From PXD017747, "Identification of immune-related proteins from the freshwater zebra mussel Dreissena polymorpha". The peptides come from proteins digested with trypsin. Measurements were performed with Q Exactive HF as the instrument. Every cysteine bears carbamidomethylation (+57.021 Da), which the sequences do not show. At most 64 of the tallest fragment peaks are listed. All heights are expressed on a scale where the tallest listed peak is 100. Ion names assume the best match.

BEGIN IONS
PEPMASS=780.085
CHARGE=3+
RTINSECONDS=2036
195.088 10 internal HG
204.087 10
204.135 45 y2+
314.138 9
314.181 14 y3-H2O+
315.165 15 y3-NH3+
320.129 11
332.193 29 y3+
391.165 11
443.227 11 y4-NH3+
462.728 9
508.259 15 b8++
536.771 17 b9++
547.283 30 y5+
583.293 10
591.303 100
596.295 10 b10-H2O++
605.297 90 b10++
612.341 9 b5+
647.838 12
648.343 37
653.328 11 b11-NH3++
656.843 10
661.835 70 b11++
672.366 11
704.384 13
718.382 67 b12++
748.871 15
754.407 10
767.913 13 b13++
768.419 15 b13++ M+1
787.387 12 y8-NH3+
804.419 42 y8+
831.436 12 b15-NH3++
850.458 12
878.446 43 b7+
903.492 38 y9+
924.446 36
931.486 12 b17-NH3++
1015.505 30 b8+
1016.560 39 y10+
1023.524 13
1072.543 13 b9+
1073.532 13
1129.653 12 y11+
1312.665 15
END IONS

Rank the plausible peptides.
LRDLNHEHGHLLVGSLSQQGK
Est. probability: 0.99
Close rivals: n/a

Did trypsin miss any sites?
1 found, after R2.

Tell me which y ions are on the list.
y2, y3, y5, y8, y9, y10 and y11.